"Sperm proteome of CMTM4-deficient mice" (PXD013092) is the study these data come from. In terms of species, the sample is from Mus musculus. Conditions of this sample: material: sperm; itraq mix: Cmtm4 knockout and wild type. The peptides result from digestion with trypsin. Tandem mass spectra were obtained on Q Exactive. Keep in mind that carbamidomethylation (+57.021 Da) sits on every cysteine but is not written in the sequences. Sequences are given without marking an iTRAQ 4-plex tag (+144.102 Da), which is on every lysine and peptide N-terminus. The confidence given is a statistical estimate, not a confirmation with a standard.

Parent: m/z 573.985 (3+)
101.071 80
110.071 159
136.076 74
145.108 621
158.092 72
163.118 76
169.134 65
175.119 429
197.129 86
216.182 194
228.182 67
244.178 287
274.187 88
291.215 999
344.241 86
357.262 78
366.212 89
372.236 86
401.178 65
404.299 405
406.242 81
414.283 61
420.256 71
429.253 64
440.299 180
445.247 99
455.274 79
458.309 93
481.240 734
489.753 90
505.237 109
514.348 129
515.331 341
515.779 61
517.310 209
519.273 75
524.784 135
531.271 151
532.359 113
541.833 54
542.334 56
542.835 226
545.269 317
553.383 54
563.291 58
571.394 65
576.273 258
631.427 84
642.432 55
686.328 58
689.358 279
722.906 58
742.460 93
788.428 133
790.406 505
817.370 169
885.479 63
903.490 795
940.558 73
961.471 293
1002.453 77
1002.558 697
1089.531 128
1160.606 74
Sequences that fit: {"MMRPVSDQVQIK": "very strong"}
Mods: only the fixed ones; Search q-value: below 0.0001; Protein match: PAT complex subunit CCDC47 (Ccdc47, Q9D024); Location: 237-248; Residues the ladder does not order: M2-R3, P4-D7
Fragment annotation:
101.071 80 Q immonium
110.071 159 n/a
136.076 74 n/a
145.108 621 tag ion
158.092 72 n/a
163.118 76 n/a
169.134 65 n/a
175.119 429 n/a
197.129 86 n/a
216.182 194 n/a
228.182 67 n/a
244.178 287 n/a
274.187 88 y1-NH3
291.215 999 y1
344.241 86 n/a
357.262 78 n/a
366.212 89 n/a
372.236 86 n/a
401.178 65 n/a
404.299 405 y2
406.242 81 n/a
414.283 61 n/a
420.256 71 n/a
429.253 64 n/a
440.299 180 n/a
445.247 99 n/a
455.274 79 n/a
458.309 93 n/a
481.240 734 b7++
489.753 90 n/a
505.237 109 n/a
514.348 129 y3-H2O
515.331 341 y3-NH3
515.779 61 n/a
517.310 209 n/a
519.273 75 n/a
524.784 135 n/a
531.271 151 n/a
532.359 113 y3
541.833 54 n/a
542.334 56 n/a
542.835 226 n/a
545.269 317 b8++
553.383 54 n/a
563.291 58 b3
571.394 65 n/a
576.273 258 n/a
631.427 84 y4
642.432 55 n/a
686.328 58 n/a
689.358 279 n/a
722.906 58 y11++
742.460 93 y5-NH3
788.428 133 n/a
790.406 505 n/a
817.370 169 n/a
885.479 63 n/a
903.490 795 n/a
940.558 73 n/a
961.471 293 b7
1002.453 77 n/a
1002.558 697 n/a
1089.531 128 b8
1160.606 74 n/a